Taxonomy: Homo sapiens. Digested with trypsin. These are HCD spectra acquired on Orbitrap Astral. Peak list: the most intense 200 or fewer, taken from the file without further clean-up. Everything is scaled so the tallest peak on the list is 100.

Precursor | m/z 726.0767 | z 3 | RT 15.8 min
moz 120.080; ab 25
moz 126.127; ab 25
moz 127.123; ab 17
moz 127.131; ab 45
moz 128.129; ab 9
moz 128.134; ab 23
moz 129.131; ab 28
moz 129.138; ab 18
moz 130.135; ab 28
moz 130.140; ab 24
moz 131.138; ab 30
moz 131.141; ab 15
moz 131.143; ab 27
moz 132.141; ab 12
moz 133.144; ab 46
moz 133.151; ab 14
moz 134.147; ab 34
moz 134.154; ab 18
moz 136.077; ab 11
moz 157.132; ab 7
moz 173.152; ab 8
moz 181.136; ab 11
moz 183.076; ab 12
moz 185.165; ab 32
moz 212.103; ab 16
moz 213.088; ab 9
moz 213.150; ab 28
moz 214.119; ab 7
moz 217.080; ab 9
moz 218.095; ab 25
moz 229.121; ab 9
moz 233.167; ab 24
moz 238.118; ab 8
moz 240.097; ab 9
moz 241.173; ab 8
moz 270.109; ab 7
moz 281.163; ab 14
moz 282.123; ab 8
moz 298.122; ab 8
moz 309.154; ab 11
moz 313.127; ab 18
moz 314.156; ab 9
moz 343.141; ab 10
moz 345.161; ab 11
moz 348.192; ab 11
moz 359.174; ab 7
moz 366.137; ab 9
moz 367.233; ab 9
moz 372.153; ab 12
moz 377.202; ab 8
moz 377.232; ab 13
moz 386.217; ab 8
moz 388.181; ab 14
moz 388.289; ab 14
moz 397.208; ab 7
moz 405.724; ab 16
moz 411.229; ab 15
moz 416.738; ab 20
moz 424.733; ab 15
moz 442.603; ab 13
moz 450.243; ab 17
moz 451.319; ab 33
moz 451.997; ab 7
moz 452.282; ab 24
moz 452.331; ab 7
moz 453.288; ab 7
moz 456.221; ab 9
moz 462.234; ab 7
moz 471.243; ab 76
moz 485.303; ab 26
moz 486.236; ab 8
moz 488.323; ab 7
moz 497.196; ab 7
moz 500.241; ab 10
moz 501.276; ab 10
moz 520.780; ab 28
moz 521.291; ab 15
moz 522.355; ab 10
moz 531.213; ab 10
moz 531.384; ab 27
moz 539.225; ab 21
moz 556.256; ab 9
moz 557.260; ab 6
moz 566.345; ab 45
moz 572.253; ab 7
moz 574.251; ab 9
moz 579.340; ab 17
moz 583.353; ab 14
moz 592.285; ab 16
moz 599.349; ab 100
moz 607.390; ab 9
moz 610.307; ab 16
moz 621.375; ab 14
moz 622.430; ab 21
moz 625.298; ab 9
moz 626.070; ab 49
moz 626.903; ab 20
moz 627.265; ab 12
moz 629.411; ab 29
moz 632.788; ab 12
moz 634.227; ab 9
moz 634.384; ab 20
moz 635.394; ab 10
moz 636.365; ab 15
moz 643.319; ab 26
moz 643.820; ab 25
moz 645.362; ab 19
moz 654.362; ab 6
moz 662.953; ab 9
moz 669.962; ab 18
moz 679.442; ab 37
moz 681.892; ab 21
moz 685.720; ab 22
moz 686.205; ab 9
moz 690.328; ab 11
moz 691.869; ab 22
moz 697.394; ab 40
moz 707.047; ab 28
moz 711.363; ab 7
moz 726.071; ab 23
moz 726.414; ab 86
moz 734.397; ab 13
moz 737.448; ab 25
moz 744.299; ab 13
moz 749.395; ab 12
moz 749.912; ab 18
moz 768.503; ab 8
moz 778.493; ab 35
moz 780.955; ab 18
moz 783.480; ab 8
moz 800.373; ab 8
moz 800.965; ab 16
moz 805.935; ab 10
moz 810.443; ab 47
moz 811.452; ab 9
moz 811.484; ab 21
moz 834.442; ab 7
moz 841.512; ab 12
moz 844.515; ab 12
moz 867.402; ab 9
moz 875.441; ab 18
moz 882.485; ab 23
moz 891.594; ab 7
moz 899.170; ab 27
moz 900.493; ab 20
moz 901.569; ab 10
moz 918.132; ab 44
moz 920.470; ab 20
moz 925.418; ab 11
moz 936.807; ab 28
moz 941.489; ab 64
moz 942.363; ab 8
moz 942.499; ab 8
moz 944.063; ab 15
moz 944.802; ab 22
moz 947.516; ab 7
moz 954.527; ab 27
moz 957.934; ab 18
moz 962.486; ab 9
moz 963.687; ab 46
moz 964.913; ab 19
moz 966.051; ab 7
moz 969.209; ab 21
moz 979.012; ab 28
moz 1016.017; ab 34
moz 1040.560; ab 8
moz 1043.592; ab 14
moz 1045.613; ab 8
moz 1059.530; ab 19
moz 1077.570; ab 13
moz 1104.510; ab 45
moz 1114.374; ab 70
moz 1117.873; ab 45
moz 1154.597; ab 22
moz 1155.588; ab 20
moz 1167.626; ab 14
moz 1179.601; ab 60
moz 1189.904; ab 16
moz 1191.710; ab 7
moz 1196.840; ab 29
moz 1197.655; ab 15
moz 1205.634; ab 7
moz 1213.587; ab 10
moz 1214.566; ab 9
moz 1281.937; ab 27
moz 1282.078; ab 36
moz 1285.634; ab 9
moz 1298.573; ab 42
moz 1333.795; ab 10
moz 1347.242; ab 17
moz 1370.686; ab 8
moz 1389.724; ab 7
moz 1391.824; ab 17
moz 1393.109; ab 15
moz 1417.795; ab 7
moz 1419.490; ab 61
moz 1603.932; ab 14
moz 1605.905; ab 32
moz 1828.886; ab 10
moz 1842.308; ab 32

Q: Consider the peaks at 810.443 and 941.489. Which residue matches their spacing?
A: The spacing comes out at 131.046. That corresponds to methionine (M), residue mass 131.040.

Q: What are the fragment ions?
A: imm(F) at 120.080, tag reporter at 126.127, tag reporter at 127.123, tag reporter at 127.131, tag reporter at 128.129, tag reporter at 128.134, tag reporter at 129.131, tag reporter at 129.138, tag reporter at 130.135, tag reporter at 130.140, tag reporter at 131.138, tag reporter at 131.141, tag reporter at 131.143, tag reporter at 132.141, tag reporter at 133.144, tag reporter at 133.151, tag reporter at 134.147, tag reporter at 134.154, y1 at 451.319, b1 at 452.282, b1 isotope at 453.288, y2 at 566.345, b2 at 599.349, parent+++ at 726.071, y4 at 778.493, b4 at 810.443, b4 isotope at 811.452, y5 at 891.594, b5 at 941.489, b5 isotope at 942.499, b6 at 1040.560, b7 at 1154.597, b8 at 1285.634

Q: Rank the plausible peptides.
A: [TMTpro]-FFPNMVNMIVLDK[TMTpro]
Reliability: high, 99%

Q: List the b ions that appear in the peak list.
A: b1, b2, b4, b5, b6, b7 and b8.